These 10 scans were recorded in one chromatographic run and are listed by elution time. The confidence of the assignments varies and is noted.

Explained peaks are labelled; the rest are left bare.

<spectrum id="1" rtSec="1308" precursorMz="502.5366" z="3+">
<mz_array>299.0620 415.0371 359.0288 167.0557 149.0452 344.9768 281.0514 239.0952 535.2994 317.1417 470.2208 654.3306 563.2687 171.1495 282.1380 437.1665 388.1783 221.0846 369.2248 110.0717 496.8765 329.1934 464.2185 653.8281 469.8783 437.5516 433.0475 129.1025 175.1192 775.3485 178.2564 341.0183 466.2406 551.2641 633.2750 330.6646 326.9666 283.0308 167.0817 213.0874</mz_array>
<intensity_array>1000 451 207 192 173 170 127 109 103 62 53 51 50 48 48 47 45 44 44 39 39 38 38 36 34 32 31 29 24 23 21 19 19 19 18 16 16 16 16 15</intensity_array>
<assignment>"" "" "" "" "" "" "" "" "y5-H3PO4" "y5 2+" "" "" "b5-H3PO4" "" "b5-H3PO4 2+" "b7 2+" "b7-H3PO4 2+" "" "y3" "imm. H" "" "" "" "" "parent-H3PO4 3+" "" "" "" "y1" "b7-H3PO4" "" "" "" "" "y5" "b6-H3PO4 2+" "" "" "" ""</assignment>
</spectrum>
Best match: ARHDT[Phospho]PDPS[Phospho]PPR (strong)
Mods: phosphorylation on T5 and phosphorylation on S9
Formula: C56H90N20O25P2
Organism: Mus musculus

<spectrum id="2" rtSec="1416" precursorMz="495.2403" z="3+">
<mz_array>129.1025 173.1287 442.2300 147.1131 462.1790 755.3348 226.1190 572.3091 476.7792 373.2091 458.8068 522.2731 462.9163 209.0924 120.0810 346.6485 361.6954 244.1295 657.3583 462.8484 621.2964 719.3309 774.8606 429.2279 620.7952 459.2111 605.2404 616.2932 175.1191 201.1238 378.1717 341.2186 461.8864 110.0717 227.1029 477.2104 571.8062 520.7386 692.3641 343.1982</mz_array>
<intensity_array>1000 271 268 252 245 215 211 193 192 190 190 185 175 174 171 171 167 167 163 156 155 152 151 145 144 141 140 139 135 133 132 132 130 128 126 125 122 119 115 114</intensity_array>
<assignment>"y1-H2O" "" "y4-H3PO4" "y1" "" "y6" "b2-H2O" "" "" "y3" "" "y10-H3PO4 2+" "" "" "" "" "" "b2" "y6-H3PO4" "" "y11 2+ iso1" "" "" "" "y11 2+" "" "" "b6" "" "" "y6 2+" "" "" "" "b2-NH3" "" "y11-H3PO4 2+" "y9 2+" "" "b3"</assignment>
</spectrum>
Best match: DKVTDGISKS[Phospho]PEK (strong)
Mods: phosphorylation on S10
Formula: C59H103N16O26P
Organism: Mus musculus

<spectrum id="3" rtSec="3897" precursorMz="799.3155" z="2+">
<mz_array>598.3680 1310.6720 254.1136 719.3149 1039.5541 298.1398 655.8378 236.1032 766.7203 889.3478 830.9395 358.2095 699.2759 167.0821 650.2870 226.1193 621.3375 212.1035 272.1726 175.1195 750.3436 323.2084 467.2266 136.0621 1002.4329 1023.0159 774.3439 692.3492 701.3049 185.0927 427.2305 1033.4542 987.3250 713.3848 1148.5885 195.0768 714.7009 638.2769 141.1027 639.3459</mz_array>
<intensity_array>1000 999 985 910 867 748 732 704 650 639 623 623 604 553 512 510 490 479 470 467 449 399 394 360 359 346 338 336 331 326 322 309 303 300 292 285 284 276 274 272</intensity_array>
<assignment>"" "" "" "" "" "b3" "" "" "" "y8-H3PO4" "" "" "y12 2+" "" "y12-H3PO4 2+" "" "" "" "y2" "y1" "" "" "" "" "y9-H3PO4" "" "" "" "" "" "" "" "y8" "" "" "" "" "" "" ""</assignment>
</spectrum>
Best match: EAPAELSDDC[Carbamidomethyl]AS[Phospho]PR (weak) / EAPAELS[Phospho]DDC[Carbamidomethyl]ASPR (very weak)
Organism: Mus musculus

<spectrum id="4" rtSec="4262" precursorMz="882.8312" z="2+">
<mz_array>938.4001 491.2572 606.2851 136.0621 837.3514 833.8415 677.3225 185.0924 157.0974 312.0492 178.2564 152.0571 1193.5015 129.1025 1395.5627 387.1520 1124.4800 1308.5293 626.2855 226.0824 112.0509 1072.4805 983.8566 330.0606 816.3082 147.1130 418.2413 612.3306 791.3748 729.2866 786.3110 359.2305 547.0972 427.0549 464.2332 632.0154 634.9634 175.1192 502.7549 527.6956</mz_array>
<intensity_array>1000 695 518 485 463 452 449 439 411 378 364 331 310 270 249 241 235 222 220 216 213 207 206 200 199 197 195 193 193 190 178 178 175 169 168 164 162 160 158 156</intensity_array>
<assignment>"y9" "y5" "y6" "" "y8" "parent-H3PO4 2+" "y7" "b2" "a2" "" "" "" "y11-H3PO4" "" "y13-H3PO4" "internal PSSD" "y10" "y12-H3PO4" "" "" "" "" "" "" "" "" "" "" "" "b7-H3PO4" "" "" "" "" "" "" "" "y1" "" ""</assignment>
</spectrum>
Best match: SPSSDS[Phospho]WTC[Carbamidomethyl]ADASTGR (very strong)
Mods: phosphorylation on S6 and carbamidomethylation on C9
Formula: C66H102N21O32PS
Organism: Mus musculus

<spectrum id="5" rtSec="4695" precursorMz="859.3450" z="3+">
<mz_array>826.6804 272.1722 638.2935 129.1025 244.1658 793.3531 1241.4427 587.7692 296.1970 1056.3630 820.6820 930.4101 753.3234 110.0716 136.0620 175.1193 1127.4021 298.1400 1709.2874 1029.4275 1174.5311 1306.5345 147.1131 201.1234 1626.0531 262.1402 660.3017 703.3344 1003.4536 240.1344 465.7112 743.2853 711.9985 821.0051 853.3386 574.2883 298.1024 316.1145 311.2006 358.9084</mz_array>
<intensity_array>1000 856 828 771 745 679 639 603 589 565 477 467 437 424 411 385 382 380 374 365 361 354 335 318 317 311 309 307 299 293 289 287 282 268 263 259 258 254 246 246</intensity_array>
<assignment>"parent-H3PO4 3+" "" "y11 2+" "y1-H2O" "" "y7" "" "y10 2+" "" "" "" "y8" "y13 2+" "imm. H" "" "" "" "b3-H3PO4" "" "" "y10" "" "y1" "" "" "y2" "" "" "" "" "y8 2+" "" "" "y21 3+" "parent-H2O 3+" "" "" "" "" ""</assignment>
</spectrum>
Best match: DS[Phospho]LEKESSDDDTPFHGSNC[Carbamidomethyl]LDK (weak) / DSLEKES[Phospho]SDDDTPFHGSNC[Carbamidomethyl]LDK (very weak) / DSLEKESS[Phospho]DDDTPFHGSNC[Carbamidomethyl]LDK (very weak)
Organism: Mus musculus

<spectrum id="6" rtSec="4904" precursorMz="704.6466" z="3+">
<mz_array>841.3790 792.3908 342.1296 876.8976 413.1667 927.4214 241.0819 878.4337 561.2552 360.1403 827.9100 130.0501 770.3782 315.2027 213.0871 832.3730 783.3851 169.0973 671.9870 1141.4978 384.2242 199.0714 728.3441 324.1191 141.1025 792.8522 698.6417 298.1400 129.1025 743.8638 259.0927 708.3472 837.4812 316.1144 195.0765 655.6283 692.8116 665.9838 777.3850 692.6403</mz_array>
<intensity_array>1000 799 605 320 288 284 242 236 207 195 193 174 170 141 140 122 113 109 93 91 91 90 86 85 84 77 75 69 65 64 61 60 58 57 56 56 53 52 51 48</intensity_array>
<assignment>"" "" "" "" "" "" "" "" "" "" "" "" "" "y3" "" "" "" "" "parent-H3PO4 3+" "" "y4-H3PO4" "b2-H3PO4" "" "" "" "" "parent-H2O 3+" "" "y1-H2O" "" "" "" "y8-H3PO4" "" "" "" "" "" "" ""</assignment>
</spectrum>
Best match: S[Phospho]ETAPAETAAPAPVEKS[Phospho]PAK (weak) / SET[Phospho]APAETAAPAPVEKS[Phospho]PAK (very weak)

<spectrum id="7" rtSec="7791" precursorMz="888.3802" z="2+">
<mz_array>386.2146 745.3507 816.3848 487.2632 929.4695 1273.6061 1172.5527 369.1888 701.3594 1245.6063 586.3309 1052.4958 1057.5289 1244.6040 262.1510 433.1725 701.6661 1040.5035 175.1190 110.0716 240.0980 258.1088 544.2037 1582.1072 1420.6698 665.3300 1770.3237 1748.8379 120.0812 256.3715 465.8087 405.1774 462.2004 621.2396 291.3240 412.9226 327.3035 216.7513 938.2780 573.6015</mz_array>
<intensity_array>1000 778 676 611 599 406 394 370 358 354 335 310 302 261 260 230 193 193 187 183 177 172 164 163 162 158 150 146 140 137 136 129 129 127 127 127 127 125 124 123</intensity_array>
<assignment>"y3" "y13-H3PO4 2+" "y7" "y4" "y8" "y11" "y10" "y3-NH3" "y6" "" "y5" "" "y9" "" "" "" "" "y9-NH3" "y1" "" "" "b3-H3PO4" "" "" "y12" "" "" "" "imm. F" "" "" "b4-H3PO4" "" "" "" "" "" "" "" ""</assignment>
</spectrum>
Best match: TSS[Phospho]FTDQLDDVTPNR (moderate) / TS[Phospho]SFTDQLDDVTPNR (very weak) / T[Phospho]SSFTDQLDDVTPNR (very weak)
Organism: Mus musculus

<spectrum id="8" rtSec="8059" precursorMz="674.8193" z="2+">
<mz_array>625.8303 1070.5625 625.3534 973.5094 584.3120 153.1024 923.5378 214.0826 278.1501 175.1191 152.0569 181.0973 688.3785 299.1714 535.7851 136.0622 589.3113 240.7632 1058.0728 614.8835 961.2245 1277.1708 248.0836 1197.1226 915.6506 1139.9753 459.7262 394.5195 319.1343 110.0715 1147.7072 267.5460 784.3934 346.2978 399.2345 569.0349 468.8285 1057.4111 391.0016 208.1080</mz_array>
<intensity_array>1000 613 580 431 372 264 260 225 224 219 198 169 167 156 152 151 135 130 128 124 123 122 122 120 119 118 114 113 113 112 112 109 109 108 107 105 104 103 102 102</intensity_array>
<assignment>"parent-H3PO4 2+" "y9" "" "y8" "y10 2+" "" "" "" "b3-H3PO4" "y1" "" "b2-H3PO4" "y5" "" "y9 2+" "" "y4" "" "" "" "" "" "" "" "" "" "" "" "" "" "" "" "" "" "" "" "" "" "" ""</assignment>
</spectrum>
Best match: T[Phospho]PPGEVVWVER (very strong)
Mods: phosphorylation on T1
Formula: C58H90N15O20P
Organism: Mus musculus

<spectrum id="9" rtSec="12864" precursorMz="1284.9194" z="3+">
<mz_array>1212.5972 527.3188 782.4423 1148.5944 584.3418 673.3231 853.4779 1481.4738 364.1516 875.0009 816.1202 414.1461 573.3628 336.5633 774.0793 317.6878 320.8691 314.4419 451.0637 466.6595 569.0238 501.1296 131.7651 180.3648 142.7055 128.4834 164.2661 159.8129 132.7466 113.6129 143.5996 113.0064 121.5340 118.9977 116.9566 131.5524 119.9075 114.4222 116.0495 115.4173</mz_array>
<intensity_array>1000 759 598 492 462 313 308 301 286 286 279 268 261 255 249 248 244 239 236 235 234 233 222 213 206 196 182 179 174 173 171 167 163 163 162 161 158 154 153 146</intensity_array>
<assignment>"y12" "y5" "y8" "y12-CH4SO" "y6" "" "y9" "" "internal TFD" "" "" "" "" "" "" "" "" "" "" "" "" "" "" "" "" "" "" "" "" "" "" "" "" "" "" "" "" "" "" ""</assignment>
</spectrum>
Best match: TSPSSFPS[Phospho]PSTQPPGPSWTATFDTVPM[Oxidation]DAPTGPPVSK (very weak) / TS[Phospho]PSSFPSPSTQPPGPSWTATFDTVPM[Oxidation]DAPTGPPVSK (very weak) / TSPSS[Phospho]FPSPSTQPPGPSWTATFDTVPM[Oxidation]DAPTGPPVSK (very weak)

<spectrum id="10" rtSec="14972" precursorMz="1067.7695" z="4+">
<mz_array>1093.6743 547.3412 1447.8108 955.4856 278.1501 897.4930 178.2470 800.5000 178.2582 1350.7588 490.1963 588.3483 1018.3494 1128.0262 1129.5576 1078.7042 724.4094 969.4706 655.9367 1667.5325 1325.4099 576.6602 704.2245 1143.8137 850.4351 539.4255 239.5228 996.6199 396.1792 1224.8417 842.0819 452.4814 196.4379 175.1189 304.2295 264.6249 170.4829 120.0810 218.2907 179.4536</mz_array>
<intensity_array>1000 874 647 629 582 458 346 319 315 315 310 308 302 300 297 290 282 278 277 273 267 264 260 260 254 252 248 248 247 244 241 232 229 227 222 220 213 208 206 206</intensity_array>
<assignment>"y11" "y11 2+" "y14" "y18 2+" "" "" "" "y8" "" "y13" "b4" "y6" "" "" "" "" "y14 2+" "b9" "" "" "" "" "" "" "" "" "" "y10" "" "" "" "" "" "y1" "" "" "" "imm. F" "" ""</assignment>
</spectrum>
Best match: VEC[Carbamidomethyl]TPTPIAPSM[Oxidation]LPAFS[Phospho]PAPPTPPTS[Phospho]PPC[Carbamidomethyl]PPVVLSAAIAR (weak) / VEC[Carbamidomethyl]TPTPIAPS[Phospho]M[Oxidation]LPAFSPAPPTPPTS[Phospho]PPC[Carbamidomethyl]PPVVLSAAIAR (very weak) / VEC[Carbamidomethyl]TPTPIAPSM[Oxidation]LPAFSPAPPT[Phospho]PPTS[Phospho]PPC[Carbamidomethyl]PPVVLSAAIAR (very weak)

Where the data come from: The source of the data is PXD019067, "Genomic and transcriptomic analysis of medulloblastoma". The biological material was derived from Mus musculus. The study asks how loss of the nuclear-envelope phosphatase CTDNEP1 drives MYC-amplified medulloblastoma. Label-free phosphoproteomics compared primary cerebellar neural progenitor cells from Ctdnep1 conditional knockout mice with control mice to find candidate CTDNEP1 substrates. Experimental condition: material: cerebellar neural progenitor cells (primary culture); extract: phosphopeptides. The protease used was trypsin. Note that the instrument was LTQ Orbitrap Elite.